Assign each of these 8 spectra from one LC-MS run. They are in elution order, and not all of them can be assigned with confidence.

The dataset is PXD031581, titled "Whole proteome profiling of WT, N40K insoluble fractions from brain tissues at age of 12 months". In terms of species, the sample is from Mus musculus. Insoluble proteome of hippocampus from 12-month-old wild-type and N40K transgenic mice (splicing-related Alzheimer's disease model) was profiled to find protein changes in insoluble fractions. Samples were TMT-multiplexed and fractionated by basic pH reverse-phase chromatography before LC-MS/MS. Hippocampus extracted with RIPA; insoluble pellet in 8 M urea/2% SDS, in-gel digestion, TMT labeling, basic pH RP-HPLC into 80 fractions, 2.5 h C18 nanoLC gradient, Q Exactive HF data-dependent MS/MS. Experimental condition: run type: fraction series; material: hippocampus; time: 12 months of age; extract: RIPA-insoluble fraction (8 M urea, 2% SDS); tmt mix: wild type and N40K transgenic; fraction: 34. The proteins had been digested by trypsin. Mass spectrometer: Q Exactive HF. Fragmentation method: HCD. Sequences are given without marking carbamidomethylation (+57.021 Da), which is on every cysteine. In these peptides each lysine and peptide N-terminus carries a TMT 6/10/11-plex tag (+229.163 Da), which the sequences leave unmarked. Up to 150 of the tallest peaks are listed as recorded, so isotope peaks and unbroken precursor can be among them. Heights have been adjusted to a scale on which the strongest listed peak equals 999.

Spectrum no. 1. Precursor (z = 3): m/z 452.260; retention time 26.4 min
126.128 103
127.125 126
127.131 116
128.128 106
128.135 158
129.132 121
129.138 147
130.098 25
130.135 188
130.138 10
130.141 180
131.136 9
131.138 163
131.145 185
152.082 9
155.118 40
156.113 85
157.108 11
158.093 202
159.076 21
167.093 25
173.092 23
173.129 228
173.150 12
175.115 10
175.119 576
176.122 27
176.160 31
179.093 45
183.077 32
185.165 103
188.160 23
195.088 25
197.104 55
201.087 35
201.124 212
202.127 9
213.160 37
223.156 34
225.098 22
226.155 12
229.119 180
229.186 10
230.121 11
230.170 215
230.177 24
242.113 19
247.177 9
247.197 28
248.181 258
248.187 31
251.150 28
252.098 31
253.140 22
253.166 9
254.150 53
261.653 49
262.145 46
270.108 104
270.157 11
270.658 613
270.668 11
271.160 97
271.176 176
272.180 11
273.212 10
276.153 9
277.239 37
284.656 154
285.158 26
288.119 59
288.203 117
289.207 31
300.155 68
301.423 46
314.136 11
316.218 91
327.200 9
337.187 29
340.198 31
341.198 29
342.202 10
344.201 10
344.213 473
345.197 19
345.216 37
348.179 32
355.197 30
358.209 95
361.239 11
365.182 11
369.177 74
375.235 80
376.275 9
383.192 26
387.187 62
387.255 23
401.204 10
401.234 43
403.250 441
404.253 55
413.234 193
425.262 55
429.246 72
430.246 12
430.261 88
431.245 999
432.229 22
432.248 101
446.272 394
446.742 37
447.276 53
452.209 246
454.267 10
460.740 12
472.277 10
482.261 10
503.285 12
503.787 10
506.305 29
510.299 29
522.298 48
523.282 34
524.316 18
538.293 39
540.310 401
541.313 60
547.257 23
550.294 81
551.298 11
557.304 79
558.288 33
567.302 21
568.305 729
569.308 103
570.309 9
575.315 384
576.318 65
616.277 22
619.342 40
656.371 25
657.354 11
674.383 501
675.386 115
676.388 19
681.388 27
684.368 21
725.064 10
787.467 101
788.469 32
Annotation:
* 431.245 = b2
* 568.305 = b3
* 175.119 = y1
* 674.383 = y6
* 344.213 = b1
* 403.250 = a2
* 540.310 = a3
* 446.272 = y4
* 575.315 = y5
* 173.129 = internal SI-CO
* 230.170 = intact tag
* 201.124 = internal SI
* 158.093 = y1-NH3
* 413.234 = b2-H2O
* 130.135 = reporter
* 131.145 = reporter
* 229.119 = internal VE
* 130.141 = reporter
* 271.176 = y2-NH3
* 131.138 = reporter
* 128.135 = reporter
* 284.656 = b3++
* 129.138 = reporter
* 127.125 = reporter
* 129.132 = reporter
* 288.203 = y2
* 127.131 = reporter
* 675.386 = y6 isotope
* 128.128 = reporter
* 270.108 = internal EAS-H2O
* 185.165 = internal IV-CO
* 569.308 = b3 isotope
* 126.128 = reporter
* 787.467 = y7
* 432.248 = b2 isotope
* 358.209 = y3-NH3
* 316.218 = a1
* 550.294 = b3-H2O
* 375.235 = y3
* 557.304 = y5-H2O
* 429.246 = y4-NH3
* 300.155 = internal VEA
* 576.318 = y5 isotope
* 387.187 = internal VEAS
* 541.313 = a3 isotope
* 288.119 = internal EAS
* 404.253 = a2 isotope
* 197.104 = internal SH-CO
* 447.276 = y4 isotope
* 446.742 = b6-NH3++
* 345.216 = b1 isotope
* 213.160 = internal IV
* 201.087 = internal EA
* 223.156 = internal HI-CO
* 558.288 = y5-NH3
* 183.077 = internal EA-H2O
* 788.469 = y7 isotope
* 289.207 = y2 isotope
* 251.150 = internal HI
* 681.388 = b4
* 176.122 = y1 isotope
* 285.158 = b3++ isotope
* 656.371 = y6-H2O
* 173.092 = internal EA-CO
* 225.098 = internal SH
* 159.076 = internal AS
* 676.388 = y6 2nd isotope
* 430.246 = y4-NH3 isotope
* 272.180 = y2-NH3 isotope
* 157.108 = y1-H2O
* 657.354 = y6-NH3
* 230.121 = internal VE isotope
* 551.298 = b3-H2O isotope
* 482.261 = b7-NH3++
* 342.202 = internal IVE
* 401.204 = internal EASI
* 130.138 = reporter
* 202.127 = internal SI isotope
* 570.309 = b3 2nd isotope
* 131.136 = reporter
Sequence: NSHIVEASIR
Match confidence: 0.99
PTMs: only the fixed ones; Chemical formula: C55[13C]4H100N17[15N]O18; Matched intensity: 78%; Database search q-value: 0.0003

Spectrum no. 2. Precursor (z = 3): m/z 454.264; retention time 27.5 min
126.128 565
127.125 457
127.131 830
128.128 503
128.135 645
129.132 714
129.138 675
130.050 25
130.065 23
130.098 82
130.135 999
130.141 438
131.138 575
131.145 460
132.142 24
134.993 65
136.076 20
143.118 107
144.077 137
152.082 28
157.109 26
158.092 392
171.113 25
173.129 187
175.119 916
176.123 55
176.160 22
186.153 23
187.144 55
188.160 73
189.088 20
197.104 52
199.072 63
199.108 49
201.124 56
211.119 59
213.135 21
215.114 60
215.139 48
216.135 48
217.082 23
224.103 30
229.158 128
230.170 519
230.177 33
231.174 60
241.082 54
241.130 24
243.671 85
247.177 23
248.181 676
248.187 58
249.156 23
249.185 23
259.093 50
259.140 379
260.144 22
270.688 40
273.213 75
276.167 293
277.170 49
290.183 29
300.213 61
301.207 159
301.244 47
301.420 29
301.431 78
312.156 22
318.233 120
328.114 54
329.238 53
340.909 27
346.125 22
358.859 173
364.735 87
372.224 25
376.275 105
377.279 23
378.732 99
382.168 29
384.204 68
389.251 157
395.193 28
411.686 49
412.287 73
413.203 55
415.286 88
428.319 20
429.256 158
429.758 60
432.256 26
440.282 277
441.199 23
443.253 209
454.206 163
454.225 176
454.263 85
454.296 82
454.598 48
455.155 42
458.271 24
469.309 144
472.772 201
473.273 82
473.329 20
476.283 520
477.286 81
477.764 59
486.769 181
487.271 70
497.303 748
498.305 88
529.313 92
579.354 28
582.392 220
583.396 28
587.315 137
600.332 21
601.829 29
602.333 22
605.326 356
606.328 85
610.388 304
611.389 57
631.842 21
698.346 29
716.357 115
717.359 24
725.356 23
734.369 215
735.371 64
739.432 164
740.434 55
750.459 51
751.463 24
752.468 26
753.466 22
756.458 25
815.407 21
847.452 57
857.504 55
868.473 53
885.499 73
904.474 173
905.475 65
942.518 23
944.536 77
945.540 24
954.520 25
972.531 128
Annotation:
* 130.135 = reporter
* 175.119 = y1
* 127.131 = reporter
* 497.303 = b3-NH3
* 129.132 = reporter
* 129.138 = reporter
* 128.135 = reporter
* 131.138 = reporter
* 126.128 = reporter
* 476.283 = y4
* 230.170 = intact tag
* 128.128 = reporter
* 131.145 = reporter
* 127.125 = reporter
* 130.141 = reporter
* 158.092 = y1-NH3
* 259.140 = y2-NH3
* 605.326 = y5
* 610.388 = b4-NH3
* 276.167 = y2
* 440.282 = b2-NH3
* 734.369 = y6
* 443.253 = b6++
* 173.129 = internal SI-CO
* 486.769 = b7++
* 904.474 = y8
* 739.432 = b5-NH3
* 301.207 = b1
* 389.251 = y3
* 587.315 = y5-H2O
* 229.158 = b2++
* 972.531 = b7
* 716.357 = y6-H2O
* 143.118 = internal GL-CO
* 378.732 = b5++
* 498.305 = b3-NH3 isotope
* 606.328 = y5 isotope
* 454.263 = precursor+++
* 477.286 = y4 isotope
* 944.536 = a7
* 273.213 = a1
* 885.499 = b6
* 487.271 = b7++ isotope
* 905.475 = y8 isotope
* 735.371 = y6 isotope
* 199.072 = internal ES-H2O
* 231.174 = intact tag isotope
* 477.764 = b7-H2O++
* 611.389 = b4-NH3 isotope
* 847.452 = y7
* 201.124 = internal SI
* 187.144 = internal IT-CO
* 857.504 = a6
* 176.123 = y1 isotope
* 740.434 = b5-NH3 isotope
* 328.114 = internal EES-H2O
* 241.082 = internal EE-H2O
* 868.473 = b6-NH3
* 259.093 = internal EE
* 277.170 = y2 isotope
* 215.139 = internal IT
* 454.598 = precursor+++ isotope
* 157.109 = y1-H2O
* 171.113 = internal GL
* 954.520 = b7-H2O
* 372.224 = y3-NH3
* 756.458 = b5
* 458.271 = y4-H2O
* 945.540 = a7 isotope
* 132.142 = reporter isotope
* 717.359 = y6-H2O isotope
* 249.156 = b3-NH3++
* 217.082 = internal ES
* 260.144 = y2-NH3 isotope
* 346.125 = internal EES
* 189.088 = internal ES-CO
Sequence: ARGLEESITR
Match confidence: 0.99
PTMs: only the fixed ones; Chemical formula: C54[13C]4H102N17[15N]O19; Matched intensity: 76%; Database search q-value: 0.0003

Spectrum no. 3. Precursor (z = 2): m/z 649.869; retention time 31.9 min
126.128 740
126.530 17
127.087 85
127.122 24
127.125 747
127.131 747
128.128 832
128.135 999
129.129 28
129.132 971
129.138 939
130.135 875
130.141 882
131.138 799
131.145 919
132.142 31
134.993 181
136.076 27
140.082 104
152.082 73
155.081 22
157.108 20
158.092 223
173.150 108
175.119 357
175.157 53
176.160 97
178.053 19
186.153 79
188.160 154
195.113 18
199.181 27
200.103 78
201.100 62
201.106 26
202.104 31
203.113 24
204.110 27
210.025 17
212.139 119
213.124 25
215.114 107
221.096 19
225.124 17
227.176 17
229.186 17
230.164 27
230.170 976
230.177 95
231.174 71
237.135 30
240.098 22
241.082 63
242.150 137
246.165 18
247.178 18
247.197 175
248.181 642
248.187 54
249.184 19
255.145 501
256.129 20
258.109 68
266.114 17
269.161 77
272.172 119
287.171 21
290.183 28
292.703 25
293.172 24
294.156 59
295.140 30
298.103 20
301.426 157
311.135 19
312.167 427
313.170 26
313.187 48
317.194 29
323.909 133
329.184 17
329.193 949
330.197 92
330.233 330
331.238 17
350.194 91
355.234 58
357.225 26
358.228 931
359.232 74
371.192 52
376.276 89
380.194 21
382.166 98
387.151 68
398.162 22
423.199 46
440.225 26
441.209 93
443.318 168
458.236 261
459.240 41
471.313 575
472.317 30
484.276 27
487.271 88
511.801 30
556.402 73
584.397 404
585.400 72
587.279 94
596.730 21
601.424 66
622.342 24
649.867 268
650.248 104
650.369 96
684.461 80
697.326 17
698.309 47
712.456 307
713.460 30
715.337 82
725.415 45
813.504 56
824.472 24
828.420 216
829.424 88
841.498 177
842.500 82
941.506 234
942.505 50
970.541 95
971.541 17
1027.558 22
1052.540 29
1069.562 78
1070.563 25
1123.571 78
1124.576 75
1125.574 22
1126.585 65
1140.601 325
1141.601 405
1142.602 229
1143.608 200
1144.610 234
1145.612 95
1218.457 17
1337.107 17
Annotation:
* 128.135 = reporter
* 230.170 = intact tag
* 129.132 = reporter
* 329.193 = y3
* 129.138 = reporter
* 358.228 = b1
* 131.145 = reporter
* 130.141 = reporter
* 130.135 = reporter
* 128.128 = reporter
* 131.138 = reporter
* 127.125 = reporter
* 127.131 = reporter
* 126.128 = reporter
* 471.313 = b2
* 255.145 = y2-NH3
* 312.167 = y3-NH3
* 584.397 = b3
* 175.119 = y1
* 330.233 = a1
* 712.456 = b4
* 649.867 = precursor++
* 458.236 = y4
* 941.506 = y8
* 158.092 = y1-NH3
* 828.420 = y7
* 841.498 = b5
* 443.318 = a2
* 242.150 = internal LQ
* 272.172 = y2
* 650.369 = precursor++ isotope
* 970.541 = b6
* 587.279 = y5
* 441.209 = y4-NH3
* 330.197 = y3 isotope
* 829.424 = y7 isotope
* 127.087 = internal GP-CO
* 715.337 = y6
* 842.500 = b5 isotope
* 684.461 = a4
* 359.232 = b1 isotope
* 556.402 = a3
* 585.400 = b3 isotope
* 231.174 = intact tag isotope
* 258.109 = internal QE
* 387.151 = internal QEE
* 355.234 = internal ILQ
* 813.504 = a5
* 371.192 = internal LQE
* 942.505 = y8 isotope
* 698.309 = y6-NH3
* 459.240 = y4 isotope
* 132.142 = reporter isotope
* 713.460 = b4 isotope
* 472.317 = b2 isotope
* 129.129 = reporter
* 484.276 = internal ILQE
* 199.181 = internal IL-CO
* 440.225 = y4-H2O
* 313.170 = y3-NH3 isotope
* 127.122 = reporter
* 824.472 = b5-NH3
* 240.098 = internal QE-H2O
* 155.081 = internal GP
* 1027.558 = b7
* 157.108 = y1-H2O
* 697.326 = y6-H2O
* 971.541 = b6 isotope
* 331.238 = a1 isotope
* 227.176 = internal IL
Sequence: QILQEEGPR
Match confidence: 0.99
PTMs: only the fixed ones; Chemical formula: C53[13C]4H96N15[15N]O18; Matched intensity: 76%; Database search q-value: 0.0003

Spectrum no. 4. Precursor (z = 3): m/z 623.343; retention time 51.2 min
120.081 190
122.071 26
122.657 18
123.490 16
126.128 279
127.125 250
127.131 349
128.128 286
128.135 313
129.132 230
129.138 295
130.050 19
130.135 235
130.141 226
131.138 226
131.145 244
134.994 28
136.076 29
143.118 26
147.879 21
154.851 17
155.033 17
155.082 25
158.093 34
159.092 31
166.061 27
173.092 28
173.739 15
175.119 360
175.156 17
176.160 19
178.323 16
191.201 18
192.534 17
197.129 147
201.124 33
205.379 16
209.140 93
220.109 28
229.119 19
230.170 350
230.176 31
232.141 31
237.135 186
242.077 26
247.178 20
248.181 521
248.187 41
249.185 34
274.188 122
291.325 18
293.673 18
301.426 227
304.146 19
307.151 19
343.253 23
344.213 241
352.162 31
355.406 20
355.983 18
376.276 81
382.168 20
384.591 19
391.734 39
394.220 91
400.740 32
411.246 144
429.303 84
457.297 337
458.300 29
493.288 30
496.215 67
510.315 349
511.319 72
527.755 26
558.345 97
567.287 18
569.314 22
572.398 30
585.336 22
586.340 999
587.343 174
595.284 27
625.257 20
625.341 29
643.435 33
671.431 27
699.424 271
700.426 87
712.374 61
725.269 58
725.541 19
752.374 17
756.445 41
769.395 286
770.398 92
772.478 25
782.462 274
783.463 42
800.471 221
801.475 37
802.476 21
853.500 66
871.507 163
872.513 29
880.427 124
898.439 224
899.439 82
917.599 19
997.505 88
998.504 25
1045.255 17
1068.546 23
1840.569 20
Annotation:
* 586.340 = b3
* 175.119 = y1
* 230.170 = intact tag
* 127.131 = reporter
* 510.315 = y4
* 457.297 = b2
* 128.135 = reporter
* 129.138 = reporter
* 769.395 = y7
* 128.128 = reporter
* 126.128 = reporter
* 782.462 = b5-H2O
* 699.424 = b4
* 127.125 = reporter
* 131.145 = reporter
* 344.213 = b1
* 130.135 = reporter
* 129.132 = reporter
* 130.141 = reporter
* 131.138 = reporter
* 898.439 = y8
* 800.471 = b5
* 237.135 = internal VH
* 587.343 = b3 isotope
* 871.507 = b6
* 411.246 = y3
* 880.427 = y8-H2O
* 274.188 = y2
* 558.345 = a3
* 209.140 = internal VH-CO
* 770.398 = y7 isotope
* 394.220 = y3-NH3
* 997.505 = y9
* 700.426 = b4 isotope
* 429.303 = a2
* 899.439 = y8 isotope
* 511.319 = y4 isotope
* 853.500 = b6-H2O
* 712.374 = y6
* 783.463 = b5-H2O isotope
* 801.475 = b5 isotope
* 158.093 = y1-NH3
* 201.124 = internal VE-CO
* 352.162 = internal DVH
* 493.288 = y4-NH3
* 872.513 = b6 isotope
* 625.341 = y5
* 458.300 = b2 isotope
* 173.092 = internal TA
* 671.431 = a4
* 772.478 = a5
* 998.504 = y9 isotope
* 155.082 = internal TA-H2O
* 1068.546 = y10
* 569.314 = b3-NH3
* 802.476 = b5 2nd isotope
* 229.119 = internal VE
* 752.374 = y7-NH3
Sequence: NLELTAVEGSDVHVR
Match confidence: 0.99
PTMs: only the fixed ones; Chemical formula: C77[13C]4H135N22[15N]O27; Matched intensity: 79%; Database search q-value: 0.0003

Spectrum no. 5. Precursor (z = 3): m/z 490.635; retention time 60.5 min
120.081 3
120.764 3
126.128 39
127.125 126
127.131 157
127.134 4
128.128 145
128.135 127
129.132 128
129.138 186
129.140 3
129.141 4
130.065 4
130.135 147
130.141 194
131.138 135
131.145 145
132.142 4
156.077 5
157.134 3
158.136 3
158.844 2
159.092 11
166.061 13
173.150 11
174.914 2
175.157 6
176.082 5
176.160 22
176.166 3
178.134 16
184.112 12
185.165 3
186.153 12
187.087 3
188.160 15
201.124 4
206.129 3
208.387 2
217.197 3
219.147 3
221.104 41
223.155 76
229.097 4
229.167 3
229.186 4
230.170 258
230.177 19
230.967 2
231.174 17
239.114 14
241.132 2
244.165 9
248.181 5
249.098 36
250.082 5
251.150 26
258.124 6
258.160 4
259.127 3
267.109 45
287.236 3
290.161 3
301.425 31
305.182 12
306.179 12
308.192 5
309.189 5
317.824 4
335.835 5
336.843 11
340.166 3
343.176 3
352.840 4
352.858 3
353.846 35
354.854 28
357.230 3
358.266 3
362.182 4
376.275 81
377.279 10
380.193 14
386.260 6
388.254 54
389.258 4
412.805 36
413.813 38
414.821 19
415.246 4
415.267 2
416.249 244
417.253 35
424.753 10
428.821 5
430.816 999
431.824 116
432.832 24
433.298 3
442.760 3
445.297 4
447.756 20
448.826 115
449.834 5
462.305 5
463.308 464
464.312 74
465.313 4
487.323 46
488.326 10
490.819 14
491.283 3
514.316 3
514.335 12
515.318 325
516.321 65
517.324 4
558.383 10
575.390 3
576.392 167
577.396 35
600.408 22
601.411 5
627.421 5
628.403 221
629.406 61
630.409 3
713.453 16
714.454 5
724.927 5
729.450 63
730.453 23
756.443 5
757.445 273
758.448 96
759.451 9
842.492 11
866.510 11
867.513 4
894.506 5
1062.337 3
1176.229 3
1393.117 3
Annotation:
* 463.308 = y2
* 515.318 = b2
* 757.445 = b4
* 230.170 = intact tag
* 416.249 = b1
* 628.403 = b3
* 130.141 = reporter
* 129.138 = reporter
* 576.392 = y3
* 127.131 = reporter
* 130.135 = reporter
* 128.128 = reporter
* 131.145 = reporter
* 131.138 = reporter
* 129.132 = reporter
* 128.135 = reporter
* 127.125 = reporter
* 758.448 = b4 isotope
* 376.275 = y1
* 223.155 = y2-H2O++
* 464.312 = y2 isotope
* 516.321 = b2 isotope
* 729.450 = a4
* 629.406 = b3 isotope
* 388.254 = a1
* 487.323 = a2
* 267.109 = internal EH
* 126.128 = reporter
* 249.098 = internal EH-H2O
* 417.253 = b1 isotope
* 577.396 = y3 isotope
* 251.150 = internal HI
* 730.453 = a4 isotope
* 600.408 = a3
* 447.756 = b5++
* 231.174 = intact tag isotope
* 713.453 = y4
* 380.193 = internal LEH
* 239.114 = internal EH-CO
* 866.510 = a5
* 159.092 = imm(W)
* 842.492 = y5
* 488.326 = a2 isotope
* 558.383 = y3-H2O
* 377.279 = y1 isotope
* 759.451 = b4 2nd isotope
* 714.454 = y4 isotope
* 894.506 = b5
* 601.411 = a3 isotope
* 445.297 = y2-H2O
* 201.124 = internal IS
* 127.134 = reporter
* 129.141 = reporter
* 389.258 = a1 isotope
* 465.313 = y2 2nd isotope
* 517.324 = b2 2nd isotope
* 362.182 = internal LEH-H2O
* 867.513 = a5 isotope
* 132.142 = reporter isotope
* 129.140 = reporter
* 357.230 = y4++
* 630.409 = b3 2nd isotope
* 358.266 = y1-H2O
Sequence: WVLEHISK
Match confidence: 0.99
PTMs: only the fixed ones; Chemical formula: C64[13C]8H114N14[15N]2O16; Matched intensity: 71%; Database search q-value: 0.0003

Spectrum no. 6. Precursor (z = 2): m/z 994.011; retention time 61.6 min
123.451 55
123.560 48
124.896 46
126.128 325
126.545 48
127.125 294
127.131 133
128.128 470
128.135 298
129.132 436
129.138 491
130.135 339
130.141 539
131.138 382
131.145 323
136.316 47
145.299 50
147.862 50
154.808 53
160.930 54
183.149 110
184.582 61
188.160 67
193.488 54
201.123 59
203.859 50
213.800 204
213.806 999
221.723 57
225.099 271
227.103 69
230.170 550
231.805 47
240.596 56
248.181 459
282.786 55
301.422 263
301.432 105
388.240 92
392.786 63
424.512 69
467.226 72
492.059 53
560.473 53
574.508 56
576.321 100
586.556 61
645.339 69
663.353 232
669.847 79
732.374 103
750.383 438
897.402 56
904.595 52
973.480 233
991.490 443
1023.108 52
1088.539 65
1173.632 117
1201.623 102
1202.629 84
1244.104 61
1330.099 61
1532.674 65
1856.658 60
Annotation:
* 230.170 = intact tag
* 130.141 = reporter
* 129.138 = reporter
* 128.128 = reporter
* 991.490 = b9
* 750.383 = b6
* 129.132 = reporter
* 131.138 = reporter
* 130.135 = reporter
* 126.128 = reporter
* 131.145 = reporter
* 128.135 = reporter
* 127.125 = reporter
* 973.480 = b9-H2O
* 663.353 = b5
* 127.131 = reporter
* 1173.632 = a11
* 732.374 = b6-H2O
* 1201.623 = b11
* 576.321 = b4
* 388.240 = b2
* 1202.629 = b11 isotope
* 669.847 = b12++
* 467.226 = internal HSLE
* 645.339 = b5-H2O
* 1088.539 = b10
* 201.123 = y2-H2O
Sequence: SATSSSPGSPIHSLETSL
Match confidence: 0.45
Other contenders: SATSSSPGSPLHSLETSL (0.45)
These differ only by I and L, which have the same mass.

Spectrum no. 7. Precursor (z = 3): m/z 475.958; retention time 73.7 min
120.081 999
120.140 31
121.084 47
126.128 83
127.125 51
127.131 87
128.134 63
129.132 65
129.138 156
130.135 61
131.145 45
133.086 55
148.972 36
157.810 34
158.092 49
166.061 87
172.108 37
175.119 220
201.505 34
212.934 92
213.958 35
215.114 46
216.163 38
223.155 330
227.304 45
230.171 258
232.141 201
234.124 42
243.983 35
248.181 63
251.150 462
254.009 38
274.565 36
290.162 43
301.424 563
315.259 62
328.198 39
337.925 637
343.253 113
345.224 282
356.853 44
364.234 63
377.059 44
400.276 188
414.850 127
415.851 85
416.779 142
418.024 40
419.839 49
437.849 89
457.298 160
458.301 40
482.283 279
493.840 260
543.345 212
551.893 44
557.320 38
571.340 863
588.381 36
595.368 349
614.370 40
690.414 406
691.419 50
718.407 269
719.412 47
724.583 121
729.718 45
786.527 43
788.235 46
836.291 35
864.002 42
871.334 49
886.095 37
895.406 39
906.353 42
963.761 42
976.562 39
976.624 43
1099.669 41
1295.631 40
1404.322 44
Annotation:
* 120.081 = imm(F)
* 571.340 = b4
* 251.150 = internal IH
* 690.414 = a5
* 595.368 = y5
* 223.155 = internal IH-CO
* 345.224 = y3
* 482.283 = y4
* 718.407 = b5
* 230.171 = intact tag
* 175.119 = y1
* 543.345 = a4
* 232.141 = y2
* 400.276 = b2
* 457.298 = b3
* 129.138 = reporter
* 343.253 = b1
* 127.131 = reporter
* 126.128 = reporter
* 129.132 = reporter
* 128.134 = reporter
* 364.234 = internal IIH
* 315.259 = a1
* 130.135 = reporter
* 127.125 = reporter
* 691.419 = a5 isotope
* 158.092 = y1-NH3
* 121.084 = imm(F) isotope
* 719.412 = b5 isotope
* 215.114 = y2-NH3
* 131.145 = reporter
* 458.301 = b3 isotope
* 328.198 = y3-NH3
Sequence: LGGNFIIHIGR
Match confidence: 0.99
PTMs: only the fixed ones; Chemical formula: C63[13C]4H109N18[15N]O15; Matched intensity: 64%; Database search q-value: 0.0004

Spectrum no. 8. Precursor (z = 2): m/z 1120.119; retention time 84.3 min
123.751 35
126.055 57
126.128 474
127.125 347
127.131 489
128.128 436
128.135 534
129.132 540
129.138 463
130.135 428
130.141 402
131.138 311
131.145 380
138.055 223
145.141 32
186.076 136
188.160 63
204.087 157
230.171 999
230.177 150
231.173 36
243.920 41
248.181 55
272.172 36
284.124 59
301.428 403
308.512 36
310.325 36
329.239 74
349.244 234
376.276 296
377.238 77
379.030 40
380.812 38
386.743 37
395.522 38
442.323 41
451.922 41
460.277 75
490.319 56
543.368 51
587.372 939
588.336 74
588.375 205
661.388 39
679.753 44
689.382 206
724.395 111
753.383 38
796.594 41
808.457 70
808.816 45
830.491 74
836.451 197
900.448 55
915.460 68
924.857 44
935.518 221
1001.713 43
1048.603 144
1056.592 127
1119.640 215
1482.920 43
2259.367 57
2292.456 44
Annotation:
* 230.171 = intact tag
* 587.372 = y3
* 129.132 = reporter
* 128.135 = reporter
* 127.131 = reporter
* 126.128 = reporter
* 129.138 = reporter
* 128.128 = reporter
* 130.135 = reporter
* 130.141 = reporter
* 131.145 = reporter
* 127.125 = reporter
* 131.138 = reporter
* 376.276 = y1
* 349.244 = a1
* 935.518 = b6-CH4SO
* 1119.640 = b8-CH4SO
* 689.382 = b4-CH4SO
* 588.375 = y3 isotope
* 836.451 = b5-CH4SO
* 1048.603 = b7-CH4SO
* 1056.592 = y8
* 377.238 = b1
* 460.277 = b2-CH4SO
* 588.336 = b3-CH4SO
* 830.491 = y6
* 284.124 = internal PEG
* 490.319 = y2
* 900.448 = b5
* 661.388 = y11-H2O++
* 753.383 = b4
* 231.173 = intact tag isotope
Sequence: FM(ox)QTFVLAPEGSVPNK
Match confidence: 0.99
PTMs: oxidation on M2; Chemical formula: C97[13C]8H165N21[15N]2O28S; Matched intensity: 79%; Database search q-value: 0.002